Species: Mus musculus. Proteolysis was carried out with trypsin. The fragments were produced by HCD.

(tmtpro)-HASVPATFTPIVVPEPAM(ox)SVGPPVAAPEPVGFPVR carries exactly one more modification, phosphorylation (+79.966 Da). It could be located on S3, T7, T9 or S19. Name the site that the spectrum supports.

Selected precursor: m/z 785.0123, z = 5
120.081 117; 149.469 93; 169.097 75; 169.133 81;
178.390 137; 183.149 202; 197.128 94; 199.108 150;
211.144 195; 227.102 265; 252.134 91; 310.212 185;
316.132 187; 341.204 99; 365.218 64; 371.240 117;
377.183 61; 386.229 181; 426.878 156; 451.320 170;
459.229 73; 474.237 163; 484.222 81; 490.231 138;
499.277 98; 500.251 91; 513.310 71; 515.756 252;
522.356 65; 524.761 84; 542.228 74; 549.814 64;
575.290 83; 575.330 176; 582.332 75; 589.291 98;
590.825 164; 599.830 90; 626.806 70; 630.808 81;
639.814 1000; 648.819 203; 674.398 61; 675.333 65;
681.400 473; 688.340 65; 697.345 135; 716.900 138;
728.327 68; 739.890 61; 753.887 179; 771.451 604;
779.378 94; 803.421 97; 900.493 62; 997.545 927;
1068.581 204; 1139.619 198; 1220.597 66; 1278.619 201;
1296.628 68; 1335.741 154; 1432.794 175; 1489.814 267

Supporting ion data: b6^2 at 474.237 and b4 at 779.378. Fit: S3, not T7. Placement on S3 fits b6^2 at 474.237, b7^2 at 524.761 and b4 at 779.378; placement on T9 does not. The evidence from b6^2 at 474.237, b9^2 at 648.819 and b11^2 at 753.887 fits S3 and not S19. The site is S3: (tmtpro)-HAS(ph)VPATFTPIVVPEPAM(ox)SVGPPVAAPEPVGFPVR.

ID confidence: 99%
Interpreted peaks: F immonium (120.081) | internal-PA (169.097) | internal-VP-CO (169.133) | internal-PI-CO (183.149) | internal-VP (197.128) | internal-TP (199.108) | internal-PI (211.144) | internal-PE (227.102) | internal-GPP (252.134) | internal-PIV (310.212) | internal-PAM(ox) (316.132) | b4-H3PO4^2 (341.204) | internal-PPVA (365.218) | y3 (371.240) | y7^2 (386.229) | b6^2 (474.237) | y9^2 (499.277) | b2 (513.310) | b7-H2O^2 (515.756) | b7^2 (524.761) | internal-PEPAM(ox) (542.228) | y5 (575.330) | b3-H3PO4 (582.332) | b8-H2O^2 (589.291) | b9-H3PO4^2 (599.830) | b9-H2O^2 (639.814) | b9^2 (648.819) | y6 (674.398) | b4-H3PO4 (681.400) | b10-H2O^2 (688.340) | b10^2 (697.345) | y14^2 (716.900) | b11^2 (753.887) | y7 (771.451) | b4 (779.378) | b12^2 (803.421) | y8 (900.493) | y9 (997.545) | y10 (1068.581) | y11 (1139.619) | b9-H2O (1278.619) | b9 (1296.628) | y13 (1335.741) | y14 (1432.794) | y15 (1489.814)